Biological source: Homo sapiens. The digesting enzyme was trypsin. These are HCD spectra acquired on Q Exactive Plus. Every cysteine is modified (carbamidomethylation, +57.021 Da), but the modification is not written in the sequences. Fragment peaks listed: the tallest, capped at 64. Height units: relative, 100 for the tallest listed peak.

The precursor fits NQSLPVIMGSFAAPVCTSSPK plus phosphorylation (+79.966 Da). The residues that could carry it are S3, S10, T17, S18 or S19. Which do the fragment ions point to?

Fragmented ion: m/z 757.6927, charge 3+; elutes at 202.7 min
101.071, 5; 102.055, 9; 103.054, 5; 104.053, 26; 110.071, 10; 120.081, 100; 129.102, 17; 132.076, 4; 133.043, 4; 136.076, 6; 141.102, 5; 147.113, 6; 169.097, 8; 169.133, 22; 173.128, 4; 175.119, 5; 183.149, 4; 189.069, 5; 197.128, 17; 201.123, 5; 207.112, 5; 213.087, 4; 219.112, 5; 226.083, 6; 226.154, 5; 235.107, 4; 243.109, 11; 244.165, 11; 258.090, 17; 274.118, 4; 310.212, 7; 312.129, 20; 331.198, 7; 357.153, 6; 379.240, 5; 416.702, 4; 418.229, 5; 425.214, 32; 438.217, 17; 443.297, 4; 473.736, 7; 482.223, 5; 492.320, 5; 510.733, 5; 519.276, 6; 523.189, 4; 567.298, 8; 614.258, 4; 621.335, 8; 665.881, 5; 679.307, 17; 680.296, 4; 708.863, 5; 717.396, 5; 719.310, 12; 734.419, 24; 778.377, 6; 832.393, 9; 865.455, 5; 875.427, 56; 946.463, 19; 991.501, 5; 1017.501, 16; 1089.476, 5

There is a fit between b4 at 523.189, b6 at 719.310 and b7 at 832.393 and S3, and none between b4 at 523.189, b6 at 719.310 and b7 at 832.393 and S10. Supporting ion data: y6 at 679.307, y8 at 875.427 and y9 at 946.463. Fit: S3, not T17. On the basis of y6 at 679.307, y8 at 875.427 and y9 at 946.463, the site that fits is S3, not S18. The modified site is S3, giving NQS[+79.9663]LPVIMGSFAAPVCTSSPK.

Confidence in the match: 99%
Fragment annotation: 101.071 -> immonium Q; 104.053 -> immonium M; 120.081 -> immonium F; 129.102 -> y1-H2O; 133.043 -> immonium C(cam); 141.102 -> AP-CO internal; 147.113 -> y1; 169.097 -> AP internal; 169.133 -> PV-CO internal; 189.069 -> MG internal; 197.128 -> PV internal; 207.112 -> SF-CO internal; 219.112 -> FA internal; 226.083 -> b2-NH3; 226.154 -> y2-H2O; 235.107 -> SF internal; 243.109 -> b2; 244.165 -> y2; 310.212 -> LPV internal; 312.129 -> b3-H3PO4; 331.198 -> y3; 418.229 -> y4; 425.214 -> b4-H3PO4; 438.217 -> y8++; 473.736 -> y9++; 519.276 -> y5; 523.189 -> b4; 621.335 -> b6-H3PO4; 679.307 -> y6; 719.310 -> b6; 734.419 -> b7-H3PO4; 778.377 -> y7; 832.393 -> b7; 865.455 -> b8-H3PO4; 875.427 -> y8; 946.463 -> y9; 1017.501 -> y10; 1089.476 -> b10-H2O